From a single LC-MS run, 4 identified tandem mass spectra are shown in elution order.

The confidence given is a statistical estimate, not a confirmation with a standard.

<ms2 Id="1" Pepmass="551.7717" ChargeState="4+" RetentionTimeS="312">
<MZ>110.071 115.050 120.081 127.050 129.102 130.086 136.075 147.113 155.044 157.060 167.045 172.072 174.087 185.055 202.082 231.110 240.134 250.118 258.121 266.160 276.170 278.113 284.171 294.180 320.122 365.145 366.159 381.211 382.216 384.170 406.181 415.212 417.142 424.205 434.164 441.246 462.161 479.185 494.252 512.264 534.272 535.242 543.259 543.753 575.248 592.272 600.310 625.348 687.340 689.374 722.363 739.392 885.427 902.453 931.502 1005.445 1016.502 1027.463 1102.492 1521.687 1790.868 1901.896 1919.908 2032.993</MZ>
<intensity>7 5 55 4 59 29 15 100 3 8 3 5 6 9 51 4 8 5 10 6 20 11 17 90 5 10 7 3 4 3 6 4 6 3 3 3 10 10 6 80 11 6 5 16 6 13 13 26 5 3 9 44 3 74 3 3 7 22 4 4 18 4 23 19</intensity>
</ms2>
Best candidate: GNLELRPGGAHPGTC(cam)SPSRPGS
ID confidence: 90%
Modified residues: carbamidomethylation on C15; Matched intensity: 11%; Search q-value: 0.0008; Measured neutral mass: 2203.058 Da
Peak identities: 110.07 = imm H | 155.04 = b2-NH3 | 172.07 = b2 | 600.31 = y6 | 687.34 = y7 | 1005.45 = y10 | 1102.49 = y11 | 1521.69 = y16 | 1790.87 = y18 | 1901.90 = y19-H2O | 1919.91 = y19 | 2032.99 = y20

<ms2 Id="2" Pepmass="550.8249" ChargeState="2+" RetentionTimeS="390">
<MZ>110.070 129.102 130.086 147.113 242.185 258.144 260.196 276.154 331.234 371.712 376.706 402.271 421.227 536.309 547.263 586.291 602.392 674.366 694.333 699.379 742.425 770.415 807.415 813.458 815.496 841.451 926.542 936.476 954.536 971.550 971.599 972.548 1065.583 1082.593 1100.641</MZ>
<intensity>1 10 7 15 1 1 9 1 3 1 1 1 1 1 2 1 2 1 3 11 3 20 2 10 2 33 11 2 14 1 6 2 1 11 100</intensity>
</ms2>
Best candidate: ERGGVSLAALK
ID confidence: 99%
Modified residues: none; Matched intensity: 89%; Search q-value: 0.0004; Measured neutral mass: 1099.635 Da
Peak identities: 129.10 = y1-H2O | 130.09 = y1-NH3 | 147.11 = y1 | 242.19 = y2-H2O | 260.20 = y2 | 331.23 = y3 | 376.71 = b8-H2O^2+ | 402.27 = y4 | 421.23 = b9^2+ | 586.29 = b6 | 602.39 = y6 | 699.38 = b7 | 742.43 = a8 | 770.42 = b8 | 813.46 = a9 | 815.50 = y9 | 841.45 = b9 | 926.54 = a10 | 954.54 = b10 | 971.60 = y10 | 1100.64 = p

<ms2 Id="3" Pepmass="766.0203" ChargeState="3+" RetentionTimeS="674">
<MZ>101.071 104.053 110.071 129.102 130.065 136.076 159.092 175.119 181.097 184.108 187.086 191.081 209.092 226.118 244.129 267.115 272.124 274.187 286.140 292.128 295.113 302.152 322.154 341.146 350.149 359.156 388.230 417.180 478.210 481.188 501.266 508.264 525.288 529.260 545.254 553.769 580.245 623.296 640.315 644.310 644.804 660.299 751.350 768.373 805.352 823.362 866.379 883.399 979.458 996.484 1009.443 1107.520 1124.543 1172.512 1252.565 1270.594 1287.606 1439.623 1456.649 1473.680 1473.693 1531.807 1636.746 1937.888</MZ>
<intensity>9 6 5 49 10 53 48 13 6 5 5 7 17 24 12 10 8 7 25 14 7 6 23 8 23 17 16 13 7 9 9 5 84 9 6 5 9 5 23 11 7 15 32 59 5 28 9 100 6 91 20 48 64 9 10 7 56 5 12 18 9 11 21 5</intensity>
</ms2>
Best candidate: DKDGLMYWYQLDQDHNVR
ID confidence: 95%
Modified residues: none; Matched intensity: 86%; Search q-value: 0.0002; Measured neutral mass: 2295.039 Da
Peak identities: 101.07 = imm Q | 104.05 = imm M | 110.07 = imm H | 136.08 = imm Y | 159.09 = imm W | 175.12 = y1 | 226.12 = b2-H2O | 244.13 = b2 | 267.12 = internal MY-CO | 274.19 = y2 | 286.14 = internal DGL | 292.13 = internal YQ | 295.11 = internal MY | 302.15 = internal GLM | 322.15 = internal YW-CO | 341.15 = b3-H2O | 350.15 = internal YW | 359.16 = b3 | 388.23 = y3 | 417.18 = internal DGLM | 478.21 = internal WYQ | 481.19 = internal MYW | 501.27 = a5 | 508.26 = y4-NH3 | 525.29 = y4 | 529.26 = b5 | 553.77 = y9-H2O^2+ | 640.32 = y5 | 644.31 = y10^2+ | 660.30 = b6 | 751.35 = y6-NH3 | 768.37 = y6 | 805.35 = b7-H2O | 823.36 = b7 | 866.38 = y7-NH3 | 883.40 = y7 | 979.46 = y8-NH3 | 996.48 = y8 | 1009.44 = b8 | 1107.52 = y9-NH3 | 1124.54 = y9 | 1172.51 = b9 | 1287.61 = y10 | 1456.65 = y11-NH3 | 1473.69 = y11 | 1636.75 = y12 | 1937.89 = y15

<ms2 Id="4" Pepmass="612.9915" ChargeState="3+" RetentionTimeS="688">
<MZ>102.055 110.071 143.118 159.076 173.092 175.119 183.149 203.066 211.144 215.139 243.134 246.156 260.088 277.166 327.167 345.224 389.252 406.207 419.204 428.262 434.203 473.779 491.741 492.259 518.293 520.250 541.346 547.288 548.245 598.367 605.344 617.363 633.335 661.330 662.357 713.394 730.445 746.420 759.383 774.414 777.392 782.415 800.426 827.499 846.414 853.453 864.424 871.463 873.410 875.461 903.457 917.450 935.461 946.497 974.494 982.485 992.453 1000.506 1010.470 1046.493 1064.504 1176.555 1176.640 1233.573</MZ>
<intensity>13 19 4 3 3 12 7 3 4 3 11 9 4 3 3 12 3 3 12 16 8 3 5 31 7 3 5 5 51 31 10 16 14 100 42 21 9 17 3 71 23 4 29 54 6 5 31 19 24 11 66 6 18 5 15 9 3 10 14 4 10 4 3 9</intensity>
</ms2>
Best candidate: KFNEILEVSDGIM(ox)VAR
ID confidence: 99%
Modified residues: oxidation on M13; Matched intensity: 26%; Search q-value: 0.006; Measured neutral mass: 1835.953 Da
Peak identities: 102.06 = imm E | 175.12 = y1 | 246.16 = y2 | 345.22 = y3 | 428.26 = y4-CH4SO | 492.26 = y4 | 541.35 = y5-CH4SO | 598.37 = y6-CH4SO | 605.34 = y5 | 713.39 = y7-CH4SO | 759.38 = y7-H2O | 777.39 = y7 | 800.43 = y8-CH4SO | 846.41 = y8-H2O | 864.42 = y8

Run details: Sample conditions: material: cells. The peptides come from proteins digested with trypsin. Instrument for these spectra: Orbitrap Fusion Lumos.